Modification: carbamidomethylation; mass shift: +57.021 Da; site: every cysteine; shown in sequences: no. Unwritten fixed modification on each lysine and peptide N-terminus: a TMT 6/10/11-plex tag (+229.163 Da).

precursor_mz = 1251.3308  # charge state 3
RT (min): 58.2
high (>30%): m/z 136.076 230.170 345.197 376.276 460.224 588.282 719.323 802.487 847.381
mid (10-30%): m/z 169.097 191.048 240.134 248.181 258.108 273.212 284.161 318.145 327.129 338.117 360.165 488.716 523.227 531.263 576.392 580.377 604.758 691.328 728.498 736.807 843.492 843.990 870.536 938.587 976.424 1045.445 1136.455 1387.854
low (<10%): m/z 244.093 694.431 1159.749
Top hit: N[Deamidated]DAGMQECYATLSVLEPAAIVEKPESIK
Match probability: 0.99
PTMs: deamidation on N1; Monoisotopic mass: 3750.9669 Da; Bond coverage: 14 of 27; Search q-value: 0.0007; Observed mass: 3750.971 Da; Residues the ladder does not order: Y9-E16, P17-I20, V21-E22, P24-E25, S26-I27
Peak identities: Imm-Y = 136.076 | PA internal = 169.097 | whole tag = 230.170 | PAA internal = 240.134 | DAG internal = 244.093 | QE internal = 258.108 | b1 = 345.197 | y1 = 376.276 | b2 = 460.224 | b3 = 531.263 | y3 = 576.392 | y6^2+ = 580.377 | b4 = 588.282 | a5 = 691.328 | y8^2+ = 694.431 | b5 = 719.323 | y5 = 802.487 | b6 = 847.381 | y12^2+ = 870.536 | b7 = 976.424 | b8 = 1136.455 | y6 = 1159.749 | y8 = 1387.854

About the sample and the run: The biological source of the sample is Mus musculus. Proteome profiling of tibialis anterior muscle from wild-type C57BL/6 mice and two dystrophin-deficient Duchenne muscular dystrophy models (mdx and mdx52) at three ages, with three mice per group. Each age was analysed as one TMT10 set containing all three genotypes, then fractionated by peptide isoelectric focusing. The sample: strain: C57BL/6 background; material: tibialis anterior muscle; health: mixed: healthy and Duchenne muscular dystrophy models; time: 16 weeks of age; multiplexed genotypes: wild type, mdx, mdx52 (3 mice each); fraction: IEF fraction 14. The digestion used trypsin. Setup: Q Exactive, HCD.